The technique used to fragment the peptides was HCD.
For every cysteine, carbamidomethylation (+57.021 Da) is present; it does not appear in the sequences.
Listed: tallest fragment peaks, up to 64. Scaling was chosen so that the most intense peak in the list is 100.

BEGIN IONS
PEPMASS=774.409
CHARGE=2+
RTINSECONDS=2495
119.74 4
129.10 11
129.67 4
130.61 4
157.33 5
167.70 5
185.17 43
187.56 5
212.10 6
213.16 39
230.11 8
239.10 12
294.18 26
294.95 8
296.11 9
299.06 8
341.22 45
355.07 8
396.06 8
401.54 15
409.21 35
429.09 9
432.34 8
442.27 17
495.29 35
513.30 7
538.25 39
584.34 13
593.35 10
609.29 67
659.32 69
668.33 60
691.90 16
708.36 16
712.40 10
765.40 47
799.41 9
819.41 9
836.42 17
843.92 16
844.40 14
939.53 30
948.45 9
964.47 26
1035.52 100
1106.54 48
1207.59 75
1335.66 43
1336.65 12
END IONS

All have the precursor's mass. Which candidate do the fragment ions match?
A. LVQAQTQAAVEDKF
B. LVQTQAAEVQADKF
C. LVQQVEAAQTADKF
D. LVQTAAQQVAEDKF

D
b and y ions matched to peaks: 9 for A, 11 for B, 7 for C and 19 for D.

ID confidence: firm
Peak assignments:
| m/z | ion |
|---|---|
| 185.17 | a2 |
| 212.10 | internal-QT-H2O |
| 213.16 | b2 |
| 230.11 | internal-QT |
| 294.18 | y2 |
| 341.22 | b3 |
| 409.21 | y3 |
| 442.27 | b4 |
| 495.29 | b5-H2O |
| 513.30 | b5 |
| 538.25 | y4 |
| 584.34 | b6 |
| 609.29 | y5 |
| 659.32 | y12-H2O²⁺ |
| 668.33 | y12²⁺ |
| 708.36 | y6 |
| 712.40 | b7 |
| 765.40 | prec-H2O²⁺ |
| 836.42 | y7 |
| 939.53 | b9 |
| 964.47 | y8 |
| 1035.52 | y9 |
| 1106.54 | y10 |
| 1207.59 | y11 |
| 1335.66 | y12 |